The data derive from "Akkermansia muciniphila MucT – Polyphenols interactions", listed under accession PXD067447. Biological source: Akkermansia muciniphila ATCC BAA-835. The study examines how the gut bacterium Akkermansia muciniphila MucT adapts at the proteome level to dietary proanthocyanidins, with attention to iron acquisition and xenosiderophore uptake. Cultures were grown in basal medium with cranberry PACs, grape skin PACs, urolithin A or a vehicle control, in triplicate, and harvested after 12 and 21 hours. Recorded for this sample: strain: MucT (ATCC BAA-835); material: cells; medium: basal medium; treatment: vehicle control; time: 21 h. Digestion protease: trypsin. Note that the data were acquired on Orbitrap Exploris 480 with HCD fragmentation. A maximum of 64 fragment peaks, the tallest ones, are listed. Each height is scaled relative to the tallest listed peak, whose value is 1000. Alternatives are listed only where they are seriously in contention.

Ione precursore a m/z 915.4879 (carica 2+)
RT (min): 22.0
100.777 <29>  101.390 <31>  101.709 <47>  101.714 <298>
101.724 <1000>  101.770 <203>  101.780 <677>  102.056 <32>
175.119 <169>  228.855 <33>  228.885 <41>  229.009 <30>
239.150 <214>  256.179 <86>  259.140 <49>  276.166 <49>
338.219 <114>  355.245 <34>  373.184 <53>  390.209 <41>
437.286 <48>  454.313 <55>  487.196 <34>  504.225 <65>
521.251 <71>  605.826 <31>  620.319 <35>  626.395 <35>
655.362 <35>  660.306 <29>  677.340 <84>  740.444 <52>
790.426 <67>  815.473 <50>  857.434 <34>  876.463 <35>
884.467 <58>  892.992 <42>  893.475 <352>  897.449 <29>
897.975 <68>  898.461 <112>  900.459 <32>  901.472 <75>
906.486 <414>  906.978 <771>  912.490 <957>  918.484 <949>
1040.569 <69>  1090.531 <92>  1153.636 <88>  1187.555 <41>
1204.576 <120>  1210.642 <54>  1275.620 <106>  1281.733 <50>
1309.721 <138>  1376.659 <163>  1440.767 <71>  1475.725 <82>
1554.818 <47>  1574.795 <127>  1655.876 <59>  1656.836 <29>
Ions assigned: y1 +R at 175.119, y2 +T at 276.166, y3 +N at 390.209, y4 +M at 521.251, y5 +V at 620.319, y6 +G at 677.340, y7 +L at 790.426, y8 +Q at 918.484, y10 +GD at 1090.531, y11 +N at 1204.576, y12 +A at 1275.620, y13 +T at 1376.659, y14 +V at 1475.725, y15 +V at 1574.795, b2 +VR at 256.179, b3 +V at 355.245, b4 +V at 454.313, b6 +TA at 626.395, b7 +N at 740.444, b9 +GD at 912.490, b11 +QL at 1153.636, b12 +G at 1210.642, b12 2+ at 605.826, b13 +V at 1309.721, b13 2+ at 655.362, b14 +M at 1440.767, b15 +N at 1554.818, b16 +T at 1655.876, y2-NH3 at 259.140, y3-NH3 at 373.184, y4-NH3 at 504.225, y6-NH3 at 660.306, y11-NH3 at 1187.555, y16-NH3 2+ at 857.434, b2-NH3 at 239.150, b3-NH3 at 338.219, b4-NH3 at 437.286, a13 at 1281.733, parent-H2O 2+ at 906.486, parent-NH3 2+ at 906.978
Candidate: VRVVTANGDQLGVMNTR
Confidence: almost certain, 99%
Could also be: none
Modifications: none | Elemental formula: C75H132N26O25S | Theoretical neutral mass: 1828.9578 Da | Mass error: +1.9 ppm | Intensity explained: 63% | Species: Akkermansia muciniphila | Observed mass: 1828.961 Da